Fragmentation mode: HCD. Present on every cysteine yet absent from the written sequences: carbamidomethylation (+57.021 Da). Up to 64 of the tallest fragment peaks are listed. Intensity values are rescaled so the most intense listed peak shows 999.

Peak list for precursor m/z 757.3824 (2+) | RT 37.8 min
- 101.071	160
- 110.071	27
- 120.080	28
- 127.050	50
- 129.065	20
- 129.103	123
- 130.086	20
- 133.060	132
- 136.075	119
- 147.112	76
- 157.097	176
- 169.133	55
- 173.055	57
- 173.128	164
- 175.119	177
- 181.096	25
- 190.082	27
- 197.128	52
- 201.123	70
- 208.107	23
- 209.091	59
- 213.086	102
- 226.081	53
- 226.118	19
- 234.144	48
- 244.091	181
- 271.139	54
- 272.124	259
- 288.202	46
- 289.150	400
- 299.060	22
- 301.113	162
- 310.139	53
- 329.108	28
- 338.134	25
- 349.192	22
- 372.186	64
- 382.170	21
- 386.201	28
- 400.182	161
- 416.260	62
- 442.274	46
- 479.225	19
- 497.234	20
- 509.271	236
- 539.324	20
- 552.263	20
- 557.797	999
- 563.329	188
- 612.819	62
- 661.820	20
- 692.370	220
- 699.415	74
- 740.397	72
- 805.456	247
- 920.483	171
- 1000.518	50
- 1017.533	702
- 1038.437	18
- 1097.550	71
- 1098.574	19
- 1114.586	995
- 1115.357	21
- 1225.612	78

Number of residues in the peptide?
Residues: 13.

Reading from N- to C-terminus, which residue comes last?
It is arginine (R).

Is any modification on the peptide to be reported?
None.

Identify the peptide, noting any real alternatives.
VGDQPPDIEFQIR - 0.99

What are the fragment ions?
| m/z | ion |
|---|---|
| 557.80 | y9²⁺ |
| 1114.59 | y9 |
| 1017.53 | y8 |
| 272.12 | b3 |
| 805.46 | y6 |
| 509.27 | y8²⁺ |
| 692.37 | y5 |
| 563.33 | y4 |
| 244.09 | int DQ |
| 175.12 | y1 |
| 157.10 | b2 |
| 920.48 | y7 |
| 301.11 | int GDQ |
| 400.18 | b4 |
| 101.07 | immonium Q |
| 129.10 | a2 |
| 213.09 | int PD |
| 1225.61 | y10-NH3 |
| 1097.55 | y9-NH3 |
| 372.19 | a4 |
| 416.26 | y3 |
| 612.82 | y10-H2O²⁺ |
| 173.06 | int GD |
| 310.14 | int PPD |
| 288.20 | y2 |
| 120.08 | immonium F |
| 382.17 | b4-H2O |
| 497.23 | b5 |
| 552.26 | int PPDIE |
| 226.12 | int QP |
| 479.23 | b5-H2O |

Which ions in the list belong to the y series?
y1, y2, y3, y4, y5, y6, y7, y8 and y9.

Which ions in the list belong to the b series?
b2, b3, b4 and b5.

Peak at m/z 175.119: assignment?
m/z 175.119 is labelled y1, which refers to the last residue (R), charge 1+.